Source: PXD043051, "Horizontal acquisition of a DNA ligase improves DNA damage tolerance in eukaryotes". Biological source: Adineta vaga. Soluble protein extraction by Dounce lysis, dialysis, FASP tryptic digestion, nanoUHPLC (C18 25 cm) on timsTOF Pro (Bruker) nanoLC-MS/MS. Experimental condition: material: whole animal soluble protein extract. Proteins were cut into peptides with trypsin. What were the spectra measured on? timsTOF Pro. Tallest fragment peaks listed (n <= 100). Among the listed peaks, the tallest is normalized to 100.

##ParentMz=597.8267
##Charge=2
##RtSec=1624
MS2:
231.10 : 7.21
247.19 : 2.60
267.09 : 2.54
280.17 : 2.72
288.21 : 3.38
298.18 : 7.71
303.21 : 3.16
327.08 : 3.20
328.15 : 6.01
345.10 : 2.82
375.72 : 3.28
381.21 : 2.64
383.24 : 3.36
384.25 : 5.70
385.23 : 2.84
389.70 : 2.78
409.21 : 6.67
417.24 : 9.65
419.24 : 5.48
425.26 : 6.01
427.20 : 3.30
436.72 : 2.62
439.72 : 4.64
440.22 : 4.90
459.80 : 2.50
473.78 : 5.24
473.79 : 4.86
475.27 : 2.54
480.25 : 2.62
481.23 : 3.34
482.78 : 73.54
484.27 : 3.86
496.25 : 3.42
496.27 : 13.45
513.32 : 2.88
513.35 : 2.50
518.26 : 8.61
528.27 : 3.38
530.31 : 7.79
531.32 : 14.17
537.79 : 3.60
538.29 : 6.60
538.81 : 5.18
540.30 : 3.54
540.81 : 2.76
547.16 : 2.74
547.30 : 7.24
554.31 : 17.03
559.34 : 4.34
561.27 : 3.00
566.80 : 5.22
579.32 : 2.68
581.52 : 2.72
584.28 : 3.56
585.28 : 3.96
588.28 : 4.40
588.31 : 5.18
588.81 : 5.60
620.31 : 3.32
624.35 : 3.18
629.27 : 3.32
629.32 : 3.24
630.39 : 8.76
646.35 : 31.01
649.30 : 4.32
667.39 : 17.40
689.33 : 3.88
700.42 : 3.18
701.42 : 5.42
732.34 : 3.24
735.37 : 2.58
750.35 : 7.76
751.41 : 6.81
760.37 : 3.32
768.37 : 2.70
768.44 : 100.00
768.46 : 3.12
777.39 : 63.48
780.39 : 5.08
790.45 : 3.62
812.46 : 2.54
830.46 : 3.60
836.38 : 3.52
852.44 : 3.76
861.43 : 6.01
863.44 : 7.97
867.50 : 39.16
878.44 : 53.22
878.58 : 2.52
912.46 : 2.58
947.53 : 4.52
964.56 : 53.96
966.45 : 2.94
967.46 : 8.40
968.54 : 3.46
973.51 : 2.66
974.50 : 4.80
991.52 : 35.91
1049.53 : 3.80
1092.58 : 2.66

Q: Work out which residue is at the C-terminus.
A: The residue is arginine (R).

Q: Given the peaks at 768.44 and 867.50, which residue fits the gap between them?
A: The interval measures 99.06 and matches valine (V), residue mass 99.07.

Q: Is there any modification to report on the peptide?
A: No.

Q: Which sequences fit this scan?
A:
1. TEPVTLEHIR (99%)

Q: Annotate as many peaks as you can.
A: {"b2": 231.10, "int PVT-H2O": 280.17, "int PVT": 298.18, "b3": 328.15, "b4-H2O": 409.21, "y3": 425.26, "y8-H2O(2+)": 473.78, "y8(2+)": 482.78, "b5": 528.27, "y9-H2O(2+)": 538.29, "int PVTLE": 540.30, "y9(2+)": 547.30, "y4": 554.31, "y5": 667.39, "y6-NH3": 751.41, "y6": 768.44, "y7": 867.50, "y8-NH3": 947.53, "y8": 964.56}

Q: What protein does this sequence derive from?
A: RTA1-like protein (EDS130_LOCUS11188, A0A814BGD8, Adineta ricciae), residues 321 to 330 (other genes whose proteins hold it: 4).